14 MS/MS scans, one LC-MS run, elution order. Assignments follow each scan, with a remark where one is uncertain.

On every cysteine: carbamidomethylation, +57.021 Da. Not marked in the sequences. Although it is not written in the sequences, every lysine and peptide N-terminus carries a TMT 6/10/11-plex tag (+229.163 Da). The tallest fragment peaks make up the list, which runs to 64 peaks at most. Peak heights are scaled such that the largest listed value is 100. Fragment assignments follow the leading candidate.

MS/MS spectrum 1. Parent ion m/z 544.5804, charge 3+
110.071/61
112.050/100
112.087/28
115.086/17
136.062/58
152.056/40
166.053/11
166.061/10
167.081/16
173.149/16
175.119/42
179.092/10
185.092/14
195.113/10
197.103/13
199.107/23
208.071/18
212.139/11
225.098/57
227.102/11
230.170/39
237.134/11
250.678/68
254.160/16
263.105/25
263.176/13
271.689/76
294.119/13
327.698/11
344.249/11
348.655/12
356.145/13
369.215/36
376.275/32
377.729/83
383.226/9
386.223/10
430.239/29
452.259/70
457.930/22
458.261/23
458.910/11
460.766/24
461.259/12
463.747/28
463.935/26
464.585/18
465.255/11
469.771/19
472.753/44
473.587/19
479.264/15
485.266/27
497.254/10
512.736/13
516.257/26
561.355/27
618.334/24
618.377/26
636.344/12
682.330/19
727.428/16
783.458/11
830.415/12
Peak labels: no assignments
Likeliest peptide: none found
Precursor neutral mass: 1630.719 Da

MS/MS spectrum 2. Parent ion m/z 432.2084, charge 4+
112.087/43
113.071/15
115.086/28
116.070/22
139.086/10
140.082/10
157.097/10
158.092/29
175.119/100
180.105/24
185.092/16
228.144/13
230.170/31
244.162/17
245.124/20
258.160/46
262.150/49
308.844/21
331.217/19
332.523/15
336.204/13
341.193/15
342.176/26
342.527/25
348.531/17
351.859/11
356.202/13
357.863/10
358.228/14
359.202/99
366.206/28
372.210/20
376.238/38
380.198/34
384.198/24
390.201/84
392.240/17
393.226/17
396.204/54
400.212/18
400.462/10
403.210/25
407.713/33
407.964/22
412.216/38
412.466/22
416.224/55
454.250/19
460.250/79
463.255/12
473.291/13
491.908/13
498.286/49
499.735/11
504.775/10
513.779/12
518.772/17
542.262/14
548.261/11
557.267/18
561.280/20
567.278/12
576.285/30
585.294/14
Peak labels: y1 +R = 175.119 | y2 +S = 262.150 | y3 +P = 359.202 | y3 2+ = 180.105 | y4 +T = 460.250 | b2 2+ +ER = 258.160 | y1-NH3 = 158.092 | y2-NH3 = 245.124 | y3-H2O = 341.193 | y3-NH3 = 342.176 | y5-H2O = 557.267 | b2-NH3 = 498.286 | a1 = 331.217 | parent-H3PO4 4+ = 407.713 | R-NH3 immonium = 112.087 | intact tag = 230.170 | parent-H3PO4 4+ isotope = 407.964
Likeliest peptide: ERPSS[Phospho]REDTPSR [low]; else ERPS[Phospho]SREDTPSR [very low]
Precursor neutral mass: 1724.804 Da

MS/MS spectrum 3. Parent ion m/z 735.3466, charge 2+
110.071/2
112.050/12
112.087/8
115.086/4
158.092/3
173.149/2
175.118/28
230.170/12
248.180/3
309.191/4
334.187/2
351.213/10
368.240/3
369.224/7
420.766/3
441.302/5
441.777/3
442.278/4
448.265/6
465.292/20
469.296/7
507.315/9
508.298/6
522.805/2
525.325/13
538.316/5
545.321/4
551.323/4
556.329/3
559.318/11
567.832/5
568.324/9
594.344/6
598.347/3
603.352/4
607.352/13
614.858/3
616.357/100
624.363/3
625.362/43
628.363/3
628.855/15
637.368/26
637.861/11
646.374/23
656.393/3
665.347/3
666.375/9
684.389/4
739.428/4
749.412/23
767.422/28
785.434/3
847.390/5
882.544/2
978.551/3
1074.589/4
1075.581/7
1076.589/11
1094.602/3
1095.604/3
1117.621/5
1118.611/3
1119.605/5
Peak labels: no assignments
Likeliest peptide: no peptide assigned
Precursor neutral mass: 1468.679 Da

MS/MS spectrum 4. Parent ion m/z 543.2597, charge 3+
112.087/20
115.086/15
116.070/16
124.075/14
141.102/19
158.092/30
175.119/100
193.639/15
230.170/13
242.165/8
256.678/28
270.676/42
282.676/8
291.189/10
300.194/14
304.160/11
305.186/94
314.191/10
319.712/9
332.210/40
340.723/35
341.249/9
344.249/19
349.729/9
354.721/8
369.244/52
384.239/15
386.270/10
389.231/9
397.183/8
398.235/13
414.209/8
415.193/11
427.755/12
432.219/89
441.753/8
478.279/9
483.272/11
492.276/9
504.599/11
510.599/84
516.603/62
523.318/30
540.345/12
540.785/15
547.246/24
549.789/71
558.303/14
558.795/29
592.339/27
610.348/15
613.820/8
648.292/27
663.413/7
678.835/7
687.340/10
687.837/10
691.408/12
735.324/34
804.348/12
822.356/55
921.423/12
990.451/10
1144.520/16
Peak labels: y1 +R = 175.119 | y2 +E = 304.160 | y3 +Q = 432.219 | y4 +D = 547.246 | y5 +T = 648.292 | y6 +S = 735.324 | y7 +S = 822.356 | y8 +V = 921.423 | b1 +R = 386.270 | b1 2+ = 193.639 | b2 2+ +P = 242.165 | b3 +G = 540.345 | b3 2+ = 270.676 | y1-NH3 = 158.092 | y3-H2O = 414.209 | y3-NH3 = 415.193 | y7-H2O = 804.348 | y9-H3PO4 = 990.451 | y11-H3PO4 = 1144.520 | b3-NH3 = 523.318 | b4-H3PO4 2+ = 305.186 | b5-H3PO4 2+ = 354.721 | b6-H3PO4 2+ = 398.235 | b7-H3PO4 2+ = 441.753 | b8-H3PO4 2+ = 492.276 | b9-H3PO4 2+ = 549.789 | b10-H3PO4 2+ = 613.820 | parent-H3PO4 3+ = 510.599 | R-NH3 immonium = 112.087 | intact tag = 230.170
Likeliest peptide: RPGS[Phospho]VSSTDQER [high]
PTMs: phosphorylation on S4
Intensity explained: 60%
Cleavages seen: 11 of 11
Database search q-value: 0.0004
Precursor neutral mass: 1626.757 Da
Order not fixed by the main ion series: none

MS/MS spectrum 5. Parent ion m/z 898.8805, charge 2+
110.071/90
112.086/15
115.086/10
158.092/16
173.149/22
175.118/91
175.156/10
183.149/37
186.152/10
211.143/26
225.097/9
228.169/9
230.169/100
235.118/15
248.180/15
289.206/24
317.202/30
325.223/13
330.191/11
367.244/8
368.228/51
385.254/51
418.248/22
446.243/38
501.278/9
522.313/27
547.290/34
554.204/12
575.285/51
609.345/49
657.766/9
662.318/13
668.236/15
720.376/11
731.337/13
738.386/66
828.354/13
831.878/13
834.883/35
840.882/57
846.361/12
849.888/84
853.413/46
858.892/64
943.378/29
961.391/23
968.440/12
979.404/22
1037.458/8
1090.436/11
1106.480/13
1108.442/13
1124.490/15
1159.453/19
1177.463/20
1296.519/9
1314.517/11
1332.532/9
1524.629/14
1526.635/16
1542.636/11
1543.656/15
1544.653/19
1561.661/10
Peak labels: y1 +R = 175.118 | y3 +PL = 385.254 | y4 +H = 522.313 | y5 +S = 609.345 | y6 +E = 738.386 | y7 +D = 853.413 | y8 +D = 968.440 | b1 +S = 317.202 | b2 +E = 446.243 | b3 +E = 575.285 | b4 +S = 662.318 | y1-NH3 = 158.092 | y3-H2O = 367.244 | y3-NH3 = 368.228 | y6-H2O = 720.376 | y9-H3PO4 = 1037.458 | y10-H3PO4 = 1124.490 | b5-H3PO4 = 731.337 | b6-H3PO4 = 846.361 | b7-H3PO4 = 961.391 | b8-H3PO4 = 1090.436 | b9-H3PO4 = 1177.463 | b10-H3PO4 = 1314.517 | b10-H3PO4 2+ = 657.766 | a1 = 289.206 | a2 = 418.248 | a3 = 547.290 | parent-H3PO4 2+ = 849.888 | internal-PL-CO = 183.149 | internal-PL = 211.143 | internal-SH = 225.097 | internal-HP = 235.118 | H immonium = 110.071 | R-NH3 immonium = 112.086 | intact tag = 230.169
Likeliest peptide: SEESS[Phospho]DDESHPLR [high]
PTMs: phosphorylation on S5
Intensity explained: 69%
Cleavages seen: 11 of 12
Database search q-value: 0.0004
Precursor neutral mass: 1795.746 Da
Order not fixed by the main ion series: P11-L12

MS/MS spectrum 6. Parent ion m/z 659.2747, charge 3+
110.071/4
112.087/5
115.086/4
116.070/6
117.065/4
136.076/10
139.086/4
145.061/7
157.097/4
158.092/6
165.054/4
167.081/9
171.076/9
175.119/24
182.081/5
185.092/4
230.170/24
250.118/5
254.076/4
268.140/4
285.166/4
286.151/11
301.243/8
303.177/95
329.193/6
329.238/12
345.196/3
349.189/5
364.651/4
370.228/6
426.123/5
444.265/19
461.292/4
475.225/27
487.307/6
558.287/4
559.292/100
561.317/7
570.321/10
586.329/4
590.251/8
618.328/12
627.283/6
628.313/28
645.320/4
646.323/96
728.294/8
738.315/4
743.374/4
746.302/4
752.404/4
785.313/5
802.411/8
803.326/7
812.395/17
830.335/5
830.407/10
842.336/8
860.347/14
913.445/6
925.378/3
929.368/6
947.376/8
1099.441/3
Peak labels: y1 +R = 175.119 | y2 +Q = 303.177 | y4 +GD = 475.225 | y5 +D = 590.251 | b1 +V = 329.238 | b2 +D = 444.265 | b3 +D = 559.292 | b4 +S = 646.323 | b5 +P = 743.374 | b6 +S = 830.407 | y1-NH3 = 158.092 | y2-H2O = 285.166 | y2-NH3 = 286.151 | y7-H3PO4 = 746.302 | y8-H3PO4 = 803.326 | y9-H3PO4 = 860.347 | y10-H3PO4 = 947.376 | b4-H2O = 628.313 | b6-H2O = 812.395 | b7-H2O = 913.445 | a1 = 301.243 | a4 = 618.328 | a6 = 802.411 | internal-SG-CO = 117.065 | internal-SG = 145.061 | internal-SP-CO = 157.097 | internal-SP-H2O = 167.081 | internal-SP = 185.092 | R-NH3 immonium = 112.087 | intact tag = 230.170
Likeliest peptide: VDDSPSTSGGSS[Phospho]DGDQR [low]; else VDDSPSTSGGS[Phospho]SDGDQR [low]
Precursor neutral mass: 1974.802 Da

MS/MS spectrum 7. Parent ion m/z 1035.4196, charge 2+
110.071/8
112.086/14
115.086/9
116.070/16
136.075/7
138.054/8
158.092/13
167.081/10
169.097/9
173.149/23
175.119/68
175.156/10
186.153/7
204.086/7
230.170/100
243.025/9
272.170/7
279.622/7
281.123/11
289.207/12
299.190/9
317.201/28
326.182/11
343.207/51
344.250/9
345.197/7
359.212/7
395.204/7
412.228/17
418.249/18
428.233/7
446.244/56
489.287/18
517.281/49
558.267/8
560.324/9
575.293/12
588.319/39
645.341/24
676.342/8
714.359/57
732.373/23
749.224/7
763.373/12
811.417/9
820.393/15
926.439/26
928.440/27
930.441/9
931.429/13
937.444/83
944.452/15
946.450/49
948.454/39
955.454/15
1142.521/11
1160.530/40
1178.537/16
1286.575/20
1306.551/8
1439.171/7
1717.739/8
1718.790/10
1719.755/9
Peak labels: y1 +R = 175.119 | y3 +PA = 343.207 | b1 +S = 317.201 | b2 +E = 446.244 | b3 +A = 517.281 | b4 +A = 588.319 | b5 +G = 645.341 | y1-NH3 = 158.092 | y3-NH3 = 326.182 | y4-H3PO4 = 412.228 | y5-H3PO4 = 575.293 | y6-H3PO4 = 676.342 | y7-H3PO4 = 763.373 | y8-H3PO4 = 820.393 | y9-H3PO4 = 948.454 | y11-H3PO4 = 1160.530 | b2-H2O = 428.233 | b6-H3PO4 = 714.359 | b7-H3PO4 = 811.417 | b8-H3PO4 = 926.439 | a1 = 289.207 | a2 = 418.249 | a3 = 489.287 | a4 = 560.324 | internal-PA = 169.097 | R-NH3 immonium = 112.086 | Y immonium = 136.075 | intact tag = 230.170
Likeliest peptide: SEAAGS[Phospho]PDQGSTYS[Phospho]PAR [high]
PTMs: phosphorylation on S6 and phosphorylation on S14
Intensity explained: 60%
Cleavages seen: 7 of 16
Precursor neutral mass: 2068.825 Da
Order not fixed by the main ion series: S6-S14, P15-A16

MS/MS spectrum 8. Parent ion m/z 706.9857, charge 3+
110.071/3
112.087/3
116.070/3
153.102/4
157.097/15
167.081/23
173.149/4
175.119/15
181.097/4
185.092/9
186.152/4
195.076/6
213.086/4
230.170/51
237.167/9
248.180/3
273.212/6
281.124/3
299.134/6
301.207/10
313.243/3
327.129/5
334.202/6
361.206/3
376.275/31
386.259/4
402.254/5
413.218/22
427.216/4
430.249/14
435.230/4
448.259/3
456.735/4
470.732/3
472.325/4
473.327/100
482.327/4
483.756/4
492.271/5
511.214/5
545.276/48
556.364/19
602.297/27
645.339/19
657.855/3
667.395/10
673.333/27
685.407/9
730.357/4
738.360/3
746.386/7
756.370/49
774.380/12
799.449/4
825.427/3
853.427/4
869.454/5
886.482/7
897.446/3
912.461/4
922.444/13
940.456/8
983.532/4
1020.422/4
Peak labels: y1 +K = 376.275 | y2 +P = 473.327 | y2 2+ = 237.167 | b1 +A = 301.207 | b2 +E = 430.249 | b3 +D = 545.276 | b4 +G = 602.297 | b5 +A = 673.333 | y3-H3PO4 = 556.364 | y4-H3PO4 = 685.407 | y5-H3PO4 = 799.449 | y6-H3PO4 = 886.482 | y7-H3PO4 = 983.532 | y7-H3PO4 2+ = 492.271 | b6-H3PO4 = 756.370 | b7-H3PO4 = 853.427 | b8-H3PO4 = 940.456 | b8-H2O = 1020.422 | a1 = 273.212 | a2 = 402.254 | a5 = 645.339 | internal-PS-CO = 157.097 | internal-PS-H2O = 167.081 | internal-PS = 185.092 | internal-PSN-H2O = 281.124 | internal-PSN = 299.134 | intact tag = 230.170
Likeliest peptide: AEDGAT[Phospho]PSPSNET[Phospho]PK [medium]; else AEDGATPS[Phospho]PSNET[Phospho]PK [very low]
Precursor neutral mass: 2117.935 Da

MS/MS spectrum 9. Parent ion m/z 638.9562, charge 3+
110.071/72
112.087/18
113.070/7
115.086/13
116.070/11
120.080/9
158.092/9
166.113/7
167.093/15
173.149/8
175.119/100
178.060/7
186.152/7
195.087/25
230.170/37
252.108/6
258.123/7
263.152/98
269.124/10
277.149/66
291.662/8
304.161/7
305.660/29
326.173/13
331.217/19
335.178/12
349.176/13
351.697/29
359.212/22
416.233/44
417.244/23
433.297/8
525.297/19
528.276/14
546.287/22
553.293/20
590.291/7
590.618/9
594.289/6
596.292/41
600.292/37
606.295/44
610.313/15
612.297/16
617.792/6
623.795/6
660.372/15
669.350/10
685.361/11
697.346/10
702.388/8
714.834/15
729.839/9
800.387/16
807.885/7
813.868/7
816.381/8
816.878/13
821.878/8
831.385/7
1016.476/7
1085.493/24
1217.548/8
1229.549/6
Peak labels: y1 +R = 175.119 | y2 +E = 304.161 | y3 +L = 417.244 | y4 +E = 546.287 | y5 +R = 702.388 | y5 2+ = 351.697 | b1 +E = 359.212 | b2 +G = 416.233 | b3 +H = 553.293 | b3 2+ = 277.149 | b4 +G = 610.313 | b4 2+ = 305.660 | b5 +S = 697.346 | b5 2+ = 349.176 | y1-NH3 = 158.092 | y4-H2O = 528.276 | y5-NH3 = 685.361 | y6-NH3 = 800.387 | y13-H3PO4 2+ = 729.839 | b13-H3PO4 2+ = 821.878 | a1 = 331.217 | a3 = 525.297 | a5 = 669.350 | parent-H3PO4 3+ = 606.295 | internal-GH-CO = 167.093 | internal-GH = 195.087 | internal-GHG = 252.108 | H immonium = 110.071 | R-NH3 immonium = 112.087 | F immonium = 120.080 | intact tag = 230.170
Likeliest peptide: EGHGSS[Phospho]SFDRELER [low]; else EGHGSSS[Phospho]FDRELER [very low]
Precursor neutral mass: 1913.847 Da

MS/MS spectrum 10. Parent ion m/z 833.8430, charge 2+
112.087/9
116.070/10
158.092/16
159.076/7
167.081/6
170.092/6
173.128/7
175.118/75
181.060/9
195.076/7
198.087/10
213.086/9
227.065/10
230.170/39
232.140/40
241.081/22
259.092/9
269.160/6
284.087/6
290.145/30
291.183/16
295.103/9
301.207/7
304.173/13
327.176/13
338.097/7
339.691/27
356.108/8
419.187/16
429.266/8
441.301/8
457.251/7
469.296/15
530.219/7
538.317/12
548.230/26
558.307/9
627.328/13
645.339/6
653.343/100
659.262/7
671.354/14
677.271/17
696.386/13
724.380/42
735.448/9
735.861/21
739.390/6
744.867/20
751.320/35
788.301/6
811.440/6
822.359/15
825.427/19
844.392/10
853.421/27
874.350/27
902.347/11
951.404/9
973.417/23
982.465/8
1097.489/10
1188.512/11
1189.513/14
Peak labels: y1 +R = 175.118 | y2 +G = 232.140 | b1 +A = 301.207 | b3 +GA = 429.266 | b4 +E = 558.307 | b6 +S[Phospho]P = 822.359 | y1-NH3 = 158.092 | y8-H3PO4 = 844.392 | b5-H3PO4 = 627.328 | b6-H3PO4 = 724.380 | b7-H3PO4 = 825.427 | R-NH3 immonium = 112.087 | intact tag = 230.170
Likeliest peptide: AGAES[Phospho]PTMS[Phospho]VDGR [medium]; else AGAES[Phospho]PT[Phospho]MSVDGR [very low]; else AGAESPT[Phospho]MS[Phospho]VDGR [very low]
Precursor neutral mass: 1665.671 Da

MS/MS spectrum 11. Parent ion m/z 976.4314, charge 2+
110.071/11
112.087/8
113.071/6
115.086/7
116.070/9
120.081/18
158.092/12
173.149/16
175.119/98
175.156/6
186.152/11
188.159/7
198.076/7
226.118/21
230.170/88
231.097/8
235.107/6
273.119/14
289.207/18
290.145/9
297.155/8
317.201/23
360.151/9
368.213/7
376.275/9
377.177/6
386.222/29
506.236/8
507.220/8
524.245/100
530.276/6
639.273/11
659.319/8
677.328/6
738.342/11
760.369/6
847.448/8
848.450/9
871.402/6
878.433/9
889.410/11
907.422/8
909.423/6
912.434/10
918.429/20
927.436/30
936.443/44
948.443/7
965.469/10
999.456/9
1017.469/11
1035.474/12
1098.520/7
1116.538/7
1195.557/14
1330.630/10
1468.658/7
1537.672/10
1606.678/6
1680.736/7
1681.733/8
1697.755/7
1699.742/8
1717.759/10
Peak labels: y1 +R = 175.119 | y2 +D = 290.145 | y3 +S = 377.177 | y4 +F = 524.245 | y5 +D = 639.273 | y6 +V = 738.342 | y8 +QV = 965.469 | y10 +TE = 1195.557 | y13 +GSE = 1468.658 | b1 +S = 317.201 | y1-NH3 = 158.092 | y2-NH3 = 273.119 | y3-NH3 = 360.151 | y4-H2O = 506.236 | y4-NH3 = 507.220 | y8-NH3 = 948.443 | y14-H3PO4 = 1537.672 | b2-H3PO4 = 386.222 | b4-H3PO4 = 530.276 | b5-H3PO4 = 659.319 | b6-H3PO4 = 760.369 | b7-H3PO4 = 889.410 | b8-H3PO4 = 1017.469 | b9-H3PO4 = 1116.538 | b11-H3PO4 = 1330.630 | a1 = 289.207 | parent-H3PO4 2+ = 927.436 | internal-ET = 231.097 | internal-FS = 235.107 | R-NH3 immonium = 112.087 | F immonium = 120.081 | intact tag = 230.170
Likeliest peptide: SS[Phospho]GSETEQVVDFSDR [fairly high]; else SSGS[Phospho]ETEQVVDFSDR [very low]
PTMs: phosphorylation on S2
Intensity explained: 66%
Cleavages seen: 10 of 14
Precursor neutral mass: 1950.848 Da
Order not fixed by the main ion series: G3-E5, T6-E7, Q8-V9

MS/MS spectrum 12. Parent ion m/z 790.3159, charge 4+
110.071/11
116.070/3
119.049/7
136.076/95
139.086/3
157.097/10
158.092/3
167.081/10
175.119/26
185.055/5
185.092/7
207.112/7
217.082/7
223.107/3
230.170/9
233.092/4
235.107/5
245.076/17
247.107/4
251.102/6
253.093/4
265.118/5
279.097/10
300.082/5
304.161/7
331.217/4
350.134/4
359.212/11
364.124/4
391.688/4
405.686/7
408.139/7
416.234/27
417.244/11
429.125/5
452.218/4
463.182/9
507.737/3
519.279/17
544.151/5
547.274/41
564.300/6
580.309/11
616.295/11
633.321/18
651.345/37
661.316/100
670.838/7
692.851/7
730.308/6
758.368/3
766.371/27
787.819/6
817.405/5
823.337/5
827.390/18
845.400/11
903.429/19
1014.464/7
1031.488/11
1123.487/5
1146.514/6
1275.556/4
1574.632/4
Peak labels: y1 +R = 175.119 | y2 +E = 304.161 | y3 +L = 417.244 | y4 +Y = 580.309 | y5 +A = 651.345 | y6 +D = 766.371 | y7 +H = 903.429 | y7 2+ = 452.218 | y8 +Q = 1031.488 | y9 +D = 1146.514 | y10 +E = 1275.556 | b1 +E = 359.212 | b2 +G = 416.234 | b3 +M = 547.274 | b4 +N = 661.316 | b5 +P = 758.368 | b6 +S = 845.400 | b8 +YD = 1123.487 | y1-NH3 = 158.092 | y8-NH3 = 1014.464 | y8-NH3 2+ = 507.737 | y12-H3PO4 2+ = 730.308 | y13-H3PO4 = 1574.632 | y13-H3PO4 2+ = 787.819 | y14-H3PO4 2+ = 823.337 | b6-H2O = 827.390 | a1 = 331.217 | a3 = 519.279 | a4 = 633.321 | a6 = 817.405 | internal-PS-CO = 157.097 | internal-PS-H2O = 167.081 | internal-PS = 185.092 | internal-YA-CO = 207.112 | internal-DE-CO = 217.082 | internal-SY-CO = 223.107 | internal-SY-H2O = 233.092 | internal-YA = 235.107 | internal-DE = 245.076 | internal-SY = 251.102 | internal-HD = 253.093 | internal-YD = 279.097 | internal-YAD = 350.134 | internal-YDE = 408.139 | internal-PSYD = 463.182 | H immonium = 110.071 | Y immonium = 136.076 | intact tag = 230.170
Likeliest peptide: EGMNPSYDEYADS[Phospho]DEDQHDAYLER [high]
PTMs: phosphorylation on S13
Intensity explained: 89%
Cleavages seen: 17 of 23
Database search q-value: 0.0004
Precursor neutral mass: 3157.234 Da
Order not fixed by the main ion series: Y7-D8, E9-D14

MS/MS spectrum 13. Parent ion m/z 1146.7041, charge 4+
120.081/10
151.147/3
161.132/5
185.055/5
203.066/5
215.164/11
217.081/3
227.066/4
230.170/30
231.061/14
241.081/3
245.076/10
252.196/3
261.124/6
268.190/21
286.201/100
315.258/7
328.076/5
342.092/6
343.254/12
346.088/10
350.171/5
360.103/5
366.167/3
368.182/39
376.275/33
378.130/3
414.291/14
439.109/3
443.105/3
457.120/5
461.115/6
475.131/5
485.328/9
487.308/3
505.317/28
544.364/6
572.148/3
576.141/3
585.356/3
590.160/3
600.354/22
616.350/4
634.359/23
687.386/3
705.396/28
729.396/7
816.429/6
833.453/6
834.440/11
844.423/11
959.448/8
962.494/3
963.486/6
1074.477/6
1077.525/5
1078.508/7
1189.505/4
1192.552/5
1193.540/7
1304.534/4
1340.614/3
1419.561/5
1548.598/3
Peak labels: no assignments
Likeliest peptide: no peptide assigned
Precursor neutral mass: 4582.787 Da

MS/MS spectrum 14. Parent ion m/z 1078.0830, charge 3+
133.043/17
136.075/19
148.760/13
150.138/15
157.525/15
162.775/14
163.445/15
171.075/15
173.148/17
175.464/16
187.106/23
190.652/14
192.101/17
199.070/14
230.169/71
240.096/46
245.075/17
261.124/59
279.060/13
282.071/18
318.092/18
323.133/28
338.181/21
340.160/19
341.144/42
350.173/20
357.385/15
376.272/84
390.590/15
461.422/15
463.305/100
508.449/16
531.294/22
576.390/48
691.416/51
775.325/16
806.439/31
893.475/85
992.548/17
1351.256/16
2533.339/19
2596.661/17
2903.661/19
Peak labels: no assignments
Likeliest peptide: not identified
Precursor neutral mass: 3231.227 Da

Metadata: The sample was sourced from Homo sapiens. Proteins were cut into peptides with trypsin. MS/MS acquired on Q Exactive.